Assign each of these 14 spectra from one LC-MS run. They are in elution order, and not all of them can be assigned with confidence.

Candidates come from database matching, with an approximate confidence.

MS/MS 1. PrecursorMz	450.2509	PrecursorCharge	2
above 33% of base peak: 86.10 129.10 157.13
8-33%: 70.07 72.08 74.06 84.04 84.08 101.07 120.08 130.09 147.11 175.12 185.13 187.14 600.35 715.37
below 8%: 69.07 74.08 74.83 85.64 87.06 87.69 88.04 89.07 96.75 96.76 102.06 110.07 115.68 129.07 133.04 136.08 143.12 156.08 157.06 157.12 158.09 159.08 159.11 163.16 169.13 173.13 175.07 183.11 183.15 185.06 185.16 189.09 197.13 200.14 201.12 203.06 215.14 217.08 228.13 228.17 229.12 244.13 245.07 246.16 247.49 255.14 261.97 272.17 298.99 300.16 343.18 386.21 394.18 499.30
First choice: ALDTINPR (prob. 99%)
Peak assignments:
imm P 70.07
imm T 74.06
imm L/I 86.10
imm N 87.06
imm D 88.04
a(2) 157.13
y(1)-NH3 158.09
y(1) 175.12
b(2) 185.13
int(TI-CO) 187.14
int(DT-CO) 189.09
int(TI-H2O) 197.13
int(IN-CO) 200.14
int(LD-CO) 201.12
int(TI) 215.14
int(DT) 217.08
int(IN) 228.13
int(LD) 229.12
y(2)-NH3 255.14
y(2) 272.17
b(3) 300.16
y(3) 386.21
y(4) 499.30
y(5) 600.35
y(6) 715.37

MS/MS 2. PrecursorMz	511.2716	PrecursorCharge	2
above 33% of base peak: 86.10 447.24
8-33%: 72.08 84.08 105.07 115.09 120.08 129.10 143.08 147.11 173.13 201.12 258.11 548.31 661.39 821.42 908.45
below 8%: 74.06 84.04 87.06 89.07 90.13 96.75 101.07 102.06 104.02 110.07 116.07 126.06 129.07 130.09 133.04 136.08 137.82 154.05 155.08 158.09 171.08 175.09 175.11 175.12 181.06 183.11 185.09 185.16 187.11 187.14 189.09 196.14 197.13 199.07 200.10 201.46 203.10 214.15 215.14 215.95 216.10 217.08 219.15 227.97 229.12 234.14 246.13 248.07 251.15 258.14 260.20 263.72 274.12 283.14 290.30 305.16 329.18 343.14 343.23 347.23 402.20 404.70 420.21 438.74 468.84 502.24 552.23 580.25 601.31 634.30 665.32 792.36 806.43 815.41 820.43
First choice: ISC[+57.0215]LSNSIK (prob. 99%)
Peak assignments:
imm K-NH3 84.08
imm L/I 86.10
imm N 87.06
y(1)-H2O 129.10
y(1)-NH3 130.09
imm C(cam) 133.04
y(1) 147.11
a(2) 173.13
b(2)-H2O 183.11
b(2) 201.12
y(2) 260.20
b(3)-H2O 343.14
y(3) 347.23
y(5) 548.31
y(6) 661.39
y(7) 821.42
y(8) 908.45

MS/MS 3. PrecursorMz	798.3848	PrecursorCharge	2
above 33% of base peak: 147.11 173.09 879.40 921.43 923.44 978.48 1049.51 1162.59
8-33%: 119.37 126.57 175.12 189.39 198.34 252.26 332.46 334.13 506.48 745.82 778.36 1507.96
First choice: TATC[+57.0215]LAVTSVNSEDK (prob. 99%)
Peak assignments:
y(1) 147.11
b(2) 173.09
y(7) 778.36
y(8) 879.40
y(9) 978.48
y(10) 1049.51
y(11) 1162.59

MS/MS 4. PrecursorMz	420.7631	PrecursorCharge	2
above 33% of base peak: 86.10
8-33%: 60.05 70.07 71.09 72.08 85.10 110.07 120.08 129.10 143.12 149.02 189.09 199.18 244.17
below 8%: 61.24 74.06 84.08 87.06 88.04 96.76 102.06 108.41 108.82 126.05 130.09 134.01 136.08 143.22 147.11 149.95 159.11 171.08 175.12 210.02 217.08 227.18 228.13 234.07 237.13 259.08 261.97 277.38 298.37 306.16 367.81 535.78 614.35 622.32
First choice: IIGLAEPK (prob. 70%)
Peak assignments:
imm P 70.07
imm K-NH3 84.08
imm L/I 86.10
imm E 102.06
y(1)-H2O 129.10
y(1)-NH3 130.09
y(1) 147.11
a(2) 199.18
b(2) 227.18
y(2) 244.17
y(6) 614.35

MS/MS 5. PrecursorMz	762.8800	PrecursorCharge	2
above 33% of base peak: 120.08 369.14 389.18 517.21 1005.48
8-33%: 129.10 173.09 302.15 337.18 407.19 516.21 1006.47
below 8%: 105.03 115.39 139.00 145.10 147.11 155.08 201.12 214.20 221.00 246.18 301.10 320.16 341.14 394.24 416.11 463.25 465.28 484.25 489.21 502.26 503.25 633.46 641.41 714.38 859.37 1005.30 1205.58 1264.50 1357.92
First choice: ATFSIPTNTETQSK (prob. 90%)
Peak assignments:
imm F 120.08
y(1)-H2O 129.10
a(2) 145.10
y(1) 147.11
b(2)-H2O 155.08
b(2) 173.09
int(SI) 201.12
b(3)-H2O 302.15
b(3) 320.16
b(4)-H2O 389.18
b(4) 407.19
y(4) 463.25
b(5)-H2O 502.26
y(9)++ 503.25
y(9) 1005.48
y(11) 1205.58

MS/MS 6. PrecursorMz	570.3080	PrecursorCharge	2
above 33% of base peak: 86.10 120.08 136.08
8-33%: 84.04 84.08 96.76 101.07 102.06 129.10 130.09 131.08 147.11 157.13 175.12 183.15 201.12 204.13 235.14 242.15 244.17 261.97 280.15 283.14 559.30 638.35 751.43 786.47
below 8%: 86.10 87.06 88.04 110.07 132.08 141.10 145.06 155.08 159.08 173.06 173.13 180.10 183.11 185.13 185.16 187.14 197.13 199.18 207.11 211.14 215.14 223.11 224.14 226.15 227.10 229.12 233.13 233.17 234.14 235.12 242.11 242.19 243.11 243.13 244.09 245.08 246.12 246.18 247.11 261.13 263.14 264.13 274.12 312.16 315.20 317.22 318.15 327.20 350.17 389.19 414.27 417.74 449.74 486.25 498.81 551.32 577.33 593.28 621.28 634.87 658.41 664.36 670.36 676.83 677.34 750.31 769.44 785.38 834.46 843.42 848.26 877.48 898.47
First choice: AGIM[+15.9949]LSGTFVK (prob. 98%)
Peak assignments:
imm K-NH3 84.08
imm L/I 86.10
a(2) 101.07
imm F 120.08
y(1)-H2O 129.10
y(1)-NH3 130.09
y(1) 147.11
b(3)-H2O 224.14
b(3) 242.15
y(2) 246.18
int(GIM[+15.9949]) 318.15
b(4) 389.19
y(8)-CH4SO++ 417.74
y(8)++ 449.74
y(5) 551.32
y(6) 638.35
y(7) 751.43
y(8) 898.47
Likely interfering peptide: SGPIQVELIGK, 2+, precursor 570.83. Ions: b(2) 145.06, y(2) 204.13, b(3) 242.11, y(3) 317.22, y(6) 658.41, y(7) 786.47

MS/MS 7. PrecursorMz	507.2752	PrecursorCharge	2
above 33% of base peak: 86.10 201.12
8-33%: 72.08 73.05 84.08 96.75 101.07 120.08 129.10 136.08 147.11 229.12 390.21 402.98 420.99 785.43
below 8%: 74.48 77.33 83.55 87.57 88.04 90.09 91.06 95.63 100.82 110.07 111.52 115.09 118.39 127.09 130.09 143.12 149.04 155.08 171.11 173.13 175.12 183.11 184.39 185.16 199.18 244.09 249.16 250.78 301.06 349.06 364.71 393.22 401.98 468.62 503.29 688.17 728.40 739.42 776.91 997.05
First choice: DLGPQIGWK (prob. 98%)
Peak assignments:
imm K-NH3 84.08
imm L/I 86.10
a(1) 88.04
imm Q 101.07
int(GP-CO) 127.09
y(1)-H2O 129.10
y(1)-NH3 130.09
int(LG-CO) 143.12
y(1) 147.11
int(GP) 155.08
int(LG) 171.11
a(2) 201.12
b(2) 229.12
y(6)++ 364.71
y(3) 390.21
y(7)++ 393.22
y(4) 503.29
y(6) 728.40
y(7) 785.43

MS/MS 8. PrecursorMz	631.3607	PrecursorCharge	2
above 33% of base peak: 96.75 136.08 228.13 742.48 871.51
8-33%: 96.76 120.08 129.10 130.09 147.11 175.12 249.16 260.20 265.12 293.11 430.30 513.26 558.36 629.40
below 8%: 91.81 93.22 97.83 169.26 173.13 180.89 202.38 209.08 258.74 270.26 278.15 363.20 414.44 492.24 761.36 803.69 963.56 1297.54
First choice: GGLYELAQAVLK (prob. 99%)
Peak assignments:
y(1)-H2O 129.10
y(1)-NH3 130.09
imm Y 136.08
y(1) 147.11
b(3) 228.13
y(2) 260.20
int(YE-CO) 265.12
int(YE) 293.11
y(4) 430.30
y(5) 558.36
y(6) 629.40
y(7) 742.48

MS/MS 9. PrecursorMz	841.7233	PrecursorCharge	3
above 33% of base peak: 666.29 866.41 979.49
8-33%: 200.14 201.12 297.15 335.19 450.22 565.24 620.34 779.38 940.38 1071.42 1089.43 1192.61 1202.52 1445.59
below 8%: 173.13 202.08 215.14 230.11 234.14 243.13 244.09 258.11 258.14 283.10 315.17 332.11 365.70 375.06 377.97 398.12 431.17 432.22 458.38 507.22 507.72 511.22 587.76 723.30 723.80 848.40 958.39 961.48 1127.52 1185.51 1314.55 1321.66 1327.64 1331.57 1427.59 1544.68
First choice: ELEIAEQHLEEDAAM[+15.9949]FDEFLK (prob. 60%)
Peak assignments:
a(2) 215.14
b(2) 243.13
y(11)++ 666.29
y(10)-NH3 1185.51
b(10) 1192.61
y(10) 1202.52
y(11)-NH3 1314.55
y(11) 1331.57

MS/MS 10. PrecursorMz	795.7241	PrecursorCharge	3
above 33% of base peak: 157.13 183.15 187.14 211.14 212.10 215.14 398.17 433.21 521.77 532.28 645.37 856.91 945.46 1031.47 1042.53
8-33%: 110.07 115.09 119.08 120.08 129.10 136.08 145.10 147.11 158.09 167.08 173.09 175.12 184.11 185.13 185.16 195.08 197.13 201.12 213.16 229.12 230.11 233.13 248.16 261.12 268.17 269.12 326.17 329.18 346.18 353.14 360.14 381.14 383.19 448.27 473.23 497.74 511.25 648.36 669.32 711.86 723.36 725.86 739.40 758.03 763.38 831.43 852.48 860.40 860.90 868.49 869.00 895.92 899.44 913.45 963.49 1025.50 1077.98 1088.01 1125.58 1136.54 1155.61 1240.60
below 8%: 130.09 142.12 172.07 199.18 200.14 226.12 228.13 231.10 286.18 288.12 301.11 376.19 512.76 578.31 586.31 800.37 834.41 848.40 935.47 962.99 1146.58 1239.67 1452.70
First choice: LPIGDVATQYFADRDIFC[+57.0215]AGR (prob. 90%)
Peak assignments:
imm F 120.08
imm Y 136.08
y(1)-NH3 158.09
y(1) 175.12
a(2) 183.15
b(2) 211.14
int(PIG) 268.17
int(DIF) 376.19
int(PIGD) 383.19
y(8)++ 497.74
int(RDIF) 532.28
y(6) 723.36
y(20)+++ 758.03
y(14)++ 860.40
y(14)++ isotope 860.90
y(15)++ 895.92
y(16)++ 945.46
y(18)++ 1031.47
y(19)++ 1088.01
y(20)++ 1136.54
Likely interfering peptide: ALTADGDKPYIIGSELYQSLTK, 3+, precursor 795.08. Ions: y(1) 147.11, b(2) 185.13, y(2) 248.16, b(3) 286.18, y(4) 448.27, y(6) 739.40, y(7) 852.48, y(10) 1125.58

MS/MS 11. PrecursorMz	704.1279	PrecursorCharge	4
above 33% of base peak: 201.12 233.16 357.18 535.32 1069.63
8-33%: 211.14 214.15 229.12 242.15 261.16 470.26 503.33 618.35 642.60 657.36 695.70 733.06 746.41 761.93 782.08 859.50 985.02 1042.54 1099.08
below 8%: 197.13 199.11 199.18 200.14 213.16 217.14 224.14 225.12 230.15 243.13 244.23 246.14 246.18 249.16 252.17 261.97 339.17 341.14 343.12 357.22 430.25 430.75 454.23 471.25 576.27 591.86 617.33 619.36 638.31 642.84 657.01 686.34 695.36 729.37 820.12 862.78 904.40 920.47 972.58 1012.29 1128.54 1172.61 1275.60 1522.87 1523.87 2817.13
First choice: DLQLFIDGC[+57.0215]TKPENLPLLQDTVKR (prob. 99%)
Peak assignments:
a(2) 201.12
int(LP) 211.14
int(LQ-CO) 214.15
b(2) 229.12
int(TK) 230.15
int(LF-CO) 233.16
int(LQ) 242.15
y(4)++ 252.17
int(LF) 261.16
b(3)-H2O 339.17
int(PEN) 341.14
b(3) 357.18
y(9)+++ 357.22
y(7)++ 430.25
int(PENL) 454.23
b(4) 470.26
y(4) 503.33
y(9)++ 535.32
y(10)++ 591.86
b(5) 617.33
y(5) 618.35
y(17)+++ 657.01
y(18)+++ 695.36
y(18)+++ isotope 695.70
y(19)+++ 733.06
y(6) 746.41
y(13)++ 761.93
y(20)+++ 782.08
y(7) 859.50
y(8) 972.58
y(17)++ 985.02
y(18)++ 1042.54
y(9) 1069.63
y(19)++ 1099.08
y(20)++ 1172.61
y(13) 1522.87
y(13) isotope 1523.87

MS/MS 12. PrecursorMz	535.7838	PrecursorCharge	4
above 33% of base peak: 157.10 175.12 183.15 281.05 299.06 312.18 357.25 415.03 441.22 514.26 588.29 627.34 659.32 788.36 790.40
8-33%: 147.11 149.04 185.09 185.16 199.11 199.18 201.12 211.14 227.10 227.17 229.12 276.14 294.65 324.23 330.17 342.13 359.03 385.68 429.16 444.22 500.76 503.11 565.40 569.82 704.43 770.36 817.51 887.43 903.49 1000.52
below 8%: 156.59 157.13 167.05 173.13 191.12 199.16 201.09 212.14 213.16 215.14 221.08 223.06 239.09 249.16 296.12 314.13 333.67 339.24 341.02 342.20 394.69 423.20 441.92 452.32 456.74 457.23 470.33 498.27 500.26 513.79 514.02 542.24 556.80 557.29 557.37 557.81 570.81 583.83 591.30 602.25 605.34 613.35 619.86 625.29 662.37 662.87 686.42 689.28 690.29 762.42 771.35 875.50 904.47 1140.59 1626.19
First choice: SPEDLM[+15.9949]KPILLVEAFEHR (prob. 99%)
Peak assignments:
y(2)++ 156.59
a(2) 157.10
y(1) 175.12
int(PI-CO) 183.15
b(2) 185.09
int(LV-CO) 185.16
int(PE-CO) 199.11
int(IL-CO) 199.18
int(EA) 201.09
int(DL-CO) 201.12
int(PI) 211.14
int(LV) 213.16
int(PE) 227.10
int(IL) 227.17
int(DL) 229.12
int(M[+15.9949]K) 276.14
y(4)++ 294.65
b(3)-H2O 296.12
y(2) 312.18
b(3) 314.13
int(PIL) 324.23
y(5)++ 330.17
int(KPI) 339.24
int(PED) 342.13
y(6)-H2O++ 385.68
y(6)++ 394.69
y(3)-H2O 423.20
b(4) 429.16
y(3) 441.22
y(11)+++ 441.92
y(7)++ 444.22
int(KPIL) 452.32
y(8)++ 500.76
y(17)++++ 514.02
b(9)++ 514.26
b(5) 542.24
y(4) 588.29
int(PEDLM[+15.9949]) 602.25
y(10)-NH3++ 605.34
b(11)++ 627.34
y(5) 659.32
y(11)++ 662.37
y(11)++ isotope 662.87
b(6) 689.28
y(6)-H2O 770.36
y(6) 788.36
y(7) 887.43
y(8) 1000.52
b(10) 1140.59
Likely interfering peptide: RLEDIYLFSLPIK, 3+, precursor 536.31. Ions: y(1) 147.11, y(3) 357.25, y(4) 470.33, y(6) 704.43, b(6) 790.40, y(7) 817.51, b(7) 903.49

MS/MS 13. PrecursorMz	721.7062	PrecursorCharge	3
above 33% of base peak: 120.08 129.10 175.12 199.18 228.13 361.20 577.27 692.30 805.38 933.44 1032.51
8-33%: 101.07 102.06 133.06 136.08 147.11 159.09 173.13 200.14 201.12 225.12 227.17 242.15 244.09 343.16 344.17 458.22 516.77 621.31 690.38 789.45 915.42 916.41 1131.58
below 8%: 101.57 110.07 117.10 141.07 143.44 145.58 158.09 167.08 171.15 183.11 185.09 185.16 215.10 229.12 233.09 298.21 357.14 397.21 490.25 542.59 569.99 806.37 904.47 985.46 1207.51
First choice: FKDVSLVDQVVQLDSEWR (prob. 98%)
Peak assignments:
imm Q 101.07
imm E 102.06
imm F 120.08
y(1)-NH3 158.09
imm W 159.09
int(SL-CO) 173.13
y(1) 175.12
int(SL-H2O) 183.11
int(QV-CO) 200.14
int(SL) 201.12
int(DV) 215.10
int(QV) 228.13
int(LD) 229.12
int(QL) 242.15
int(DQ) 244.09
int(VDQ) 343.16
y(2)-NH3 344.17
y(2) 361.20
y(7)-H2O++ 458.22
y(3) 490.25
b(9)++ 516.77
y(4) 577.27
y(10)-H2O++ 621.31
b(6) 690.38
y(5) 692.30
b(7) 789.45
y(6) 805.38
b(8) 904.47
y(7)-H2O 915.42
y(7)-NH3 916.41
y(7) 933.44
y(8) 1032.51

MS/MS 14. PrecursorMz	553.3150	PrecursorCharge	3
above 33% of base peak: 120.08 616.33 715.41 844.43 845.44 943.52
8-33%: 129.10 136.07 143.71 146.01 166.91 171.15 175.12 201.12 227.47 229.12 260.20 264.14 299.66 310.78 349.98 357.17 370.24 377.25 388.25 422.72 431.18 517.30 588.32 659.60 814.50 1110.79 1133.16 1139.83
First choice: RGIMSAVEVVVEQLK (prob. 90%)
Peak assignments:
y(1)-H2O 129.10
y(2) 260.20
b(5)-H2O++ 264.14
b(6)-H2O++ 299.66
int(VEQ) 357.17
y(3)-H2O 370.24
y(3) 388.25
b(8)++ 422.72
y(4) 517.30
b(6) 616.33
y(7) 814.50
b(8) 844.43

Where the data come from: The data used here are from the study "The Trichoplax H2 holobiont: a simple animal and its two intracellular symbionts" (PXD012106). The analysed material came from Trichoplax sp. H2. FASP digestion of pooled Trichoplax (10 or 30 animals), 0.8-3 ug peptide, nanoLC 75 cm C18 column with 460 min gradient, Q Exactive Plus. Experimental condition: material: whole animals. Peptides were generated by digestion with trypsin. Dissociation method: HCD.